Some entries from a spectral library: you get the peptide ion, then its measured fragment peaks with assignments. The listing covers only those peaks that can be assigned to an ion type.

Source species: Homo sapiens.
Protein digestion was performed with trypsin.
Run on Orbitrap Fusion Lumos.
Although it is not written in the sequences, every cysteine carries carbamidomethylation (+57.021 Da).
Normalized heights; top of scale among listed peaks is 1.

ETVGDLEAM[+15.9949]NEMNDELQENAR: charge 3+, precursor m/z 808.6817
175.118:0.30 [y1]
201.123:0.17 [int. TV]
203.102:0.19 [a2]
213.087:0.41 [b2-18]
226.081:0.11 [int. NE-18]
231.097:0.22 [b2]
242.150:0.28 [int. LQ]
243.134:0.17 [int. LE]
244.092:0.27 [int. NE]
245.076:0.14 [int. DE]
258.109:0.12 [int. QE]
272.123:0.32 [int. VGD]
312.155:0.33 [b3-18]
330.165:0.11 [b3]
333.123:0.17 [int. AM[+15.9949]N]
360.199:0.36 [y3]
391.128:0.14 [int. M[+15.9949]NE]
484.204:0.31 [b5-18]
489.243:0.55 [y4]
597.287:0.16 [b6-18]
617.298:1.00 [y5]
713.356:0.13 [y6-17]
726.330:0.12 [b7-18]
730.385:0.91 [y6]
841.417:0.28 [y7-18]
859.430:0.44 [y7]
974.453:0.45 [y8]
1071.472:0.13 [y9-17]
1088.495:0.82 [y9]
1187.496:0.15 [b11-18]
1219.533:0.26 [y10]
1220.546:0.32 [y10 M+1]
Estimated confidence: 98%

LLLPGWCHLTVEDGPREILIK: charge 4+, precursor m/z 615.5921
129.102:0.10 [y1-18]
130.086:0.06 [y1-17]
147.113:0.16 [y1]
159.092:0.05 [imm(W)]
199.180:0.46 [a2]
227.175:0.57 [b2]
260.197:0.07 [y2]
298.097:0.03 [int. CH]
341.161:0.03 [int. PGW]
463.295:0.33 [y8^2+]
530.779:0.08 [y18^4+]
531.029:0.10 [y18^4+ M+1]
638.248:0.04 [int. PGWCH]
656.012:0.05 [y16^3+]
675.020:0.15 [y17^3+]
685.388:0.10 [y12^2+]
707.370:1.00 [y18^3+]
741.929:0.08 [y13^2+]
745.065:0.21 [y19^3+]
751.336:0.08 [int. PGWCHL]
810.459:0.10 [y14^2+]
890.477:0.05 [y15^2+]
987.498:0.10 [b17^2+]
988.001:0.17 [b17^2+ M+1]
1044.042:0.03 [b18^2+]
1060.553:0.04 [y18^2+]
Estimated confidence: 99%